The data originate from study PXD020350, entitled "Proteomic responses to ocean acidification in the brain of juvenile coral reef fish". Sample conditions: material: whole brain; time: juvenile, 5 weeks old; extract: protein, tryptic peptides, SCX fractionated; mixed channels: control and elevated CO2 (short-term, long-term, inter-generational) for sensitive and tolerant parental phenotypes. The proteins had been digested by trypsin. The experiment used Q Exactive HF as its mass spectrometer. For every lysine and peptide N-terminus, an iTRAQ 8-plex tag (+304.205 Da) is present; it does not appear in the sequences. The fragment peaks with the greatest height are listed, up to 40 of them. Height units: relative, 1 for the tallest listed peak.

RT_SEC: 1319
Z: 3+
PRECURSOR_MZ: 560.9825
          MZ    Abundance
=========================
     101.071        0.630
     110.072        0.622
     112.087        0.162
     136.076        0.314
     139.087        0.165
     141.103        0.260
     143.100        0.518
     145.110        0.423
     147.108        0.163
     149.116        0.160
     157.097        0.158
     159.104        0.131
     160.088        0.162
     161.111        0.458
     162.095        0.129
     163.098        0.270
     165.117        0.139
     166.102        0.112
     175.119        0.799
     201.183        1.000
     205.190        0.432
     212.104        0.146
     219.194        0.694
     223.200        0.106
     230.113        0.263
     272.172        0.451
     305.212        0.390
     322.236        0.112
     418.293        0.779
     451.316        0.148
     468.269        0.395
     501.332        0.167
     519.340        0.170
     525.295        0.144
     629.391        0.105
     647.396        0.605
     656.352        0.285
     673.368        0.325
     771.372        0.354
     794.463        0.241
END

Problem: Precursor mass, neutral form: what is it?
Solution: Computed: 1679.926 Da. Method: (m/z − 1.00728) × 3.

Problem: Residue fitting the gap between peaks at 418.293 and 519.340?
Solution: A difference of 101.047 is observed; it matches threonine (T), residue mass 101.048.

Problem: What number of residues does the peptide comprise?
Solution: The peptide is 12 residues long.

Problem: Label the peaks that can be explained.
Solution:
- 175.12: y1 +R
- 272.17: y2 +P
- 673.37: y6
- 418.29: b1 +L
- 519.34: b2 +T
- 647.40: b3 +Q
- 794.46: b4 +F
- 771.37: y7-NH3
- 501.33: b2-H2O
- 629.39: b3-H2O
- 101.07: Imm-Q
- 112.09: Imm-R-NH3
- 305.21: tag ion

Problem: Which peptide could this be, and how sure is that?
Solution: LTQFVDSTGRPR (confidence 99%)